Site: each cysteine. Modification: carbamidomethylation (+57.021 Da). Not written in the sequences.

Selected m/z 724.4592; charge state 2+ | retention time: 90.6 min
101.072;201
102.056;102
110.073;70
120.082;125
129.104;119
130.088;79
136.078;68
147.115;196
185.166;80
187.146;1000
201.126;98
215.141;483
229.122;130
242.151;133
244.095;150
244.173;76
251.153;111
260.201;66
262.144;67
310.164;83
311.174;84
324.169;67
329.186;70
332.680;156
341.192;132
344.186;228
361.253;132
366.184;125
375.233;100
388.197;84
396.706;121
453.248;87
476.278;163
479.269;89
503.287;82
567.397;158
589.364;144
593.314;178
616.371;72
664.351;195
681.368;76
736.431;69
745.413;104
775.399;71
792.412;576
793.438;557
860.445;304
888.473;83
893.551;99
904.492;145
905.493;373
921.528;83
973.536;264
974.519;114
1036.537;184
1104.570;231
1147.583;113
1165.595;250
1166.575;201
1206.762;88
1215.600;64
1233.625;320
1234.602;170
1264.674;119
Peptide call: LQSLLTPQPPLLK
Est. probability: 80%
Close rivals: something else [20%]
Fragment assignments:
- 101.072: imm Q
- 129.104: y1-H2O+
- 130.088: y1-NH3+
- 147.115: y1+
- 242.151: b2+
- 260.201: y2+
- 311.174: b3-H2O+
- 329.186: b3+
- 567.397: y5+
- 736.431: b7-NH3+
- 893.551: y8+
- 1206.762: y11+

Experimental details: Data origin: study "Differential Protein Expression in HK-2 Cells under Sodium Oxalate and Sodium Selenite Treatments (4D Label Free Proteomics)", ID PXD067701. Species: Homo sapiens. The sample: strain: HK-2; material: cells; treatment: sodium oxalate. For digestion, trypsin was used. Instrument: Q Exactive (fragmentation by HCD).